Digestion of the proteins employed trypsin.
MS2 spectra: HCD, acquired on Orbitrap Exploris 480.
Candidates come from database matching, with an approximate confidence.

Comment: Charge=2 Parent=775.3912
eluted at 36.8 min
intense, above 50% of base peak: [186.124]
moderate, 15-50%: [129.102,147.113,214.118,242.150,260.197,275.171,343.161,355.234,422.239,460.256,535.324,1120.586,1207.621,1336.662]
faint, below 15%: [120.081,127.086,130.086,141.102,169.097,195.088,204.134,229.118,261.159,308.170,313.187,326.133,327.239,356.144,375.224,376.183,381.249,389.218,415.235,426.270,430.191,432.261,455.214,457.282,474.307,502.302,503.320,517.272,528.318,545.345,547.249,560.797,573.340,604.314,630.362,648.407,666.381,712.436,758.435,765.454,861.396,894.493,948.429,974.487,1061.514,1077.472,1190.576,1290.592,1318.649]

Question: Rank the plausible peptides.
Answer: NVESPEEVYKDIK (99%)

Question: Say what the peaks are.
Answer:
y1-H2O 129.102
y1-NH3 130.086
y1 147.113
a2 186.124
b2 214.118
int VE 229.118
y2 260.197
b3-NH3 326.133
b3 343.161
int PEE 356.144
y3 375.224
b4 430.191
int PEEV 455.214
y4 503.320
y9++ 560.797
y10++ 604.314
y5 666.381
y6 765.454
y7 894.493
y9 1120.586
y10 1207.621
b11 1290.592
y11-H2O 1318.649
y11 1336.662

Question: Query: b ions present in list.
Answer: b2, b3, b4 and b11.

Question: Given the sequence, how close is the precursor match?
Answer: A theoretical m/z of 775.3909 puts the error at +0.4 ppm.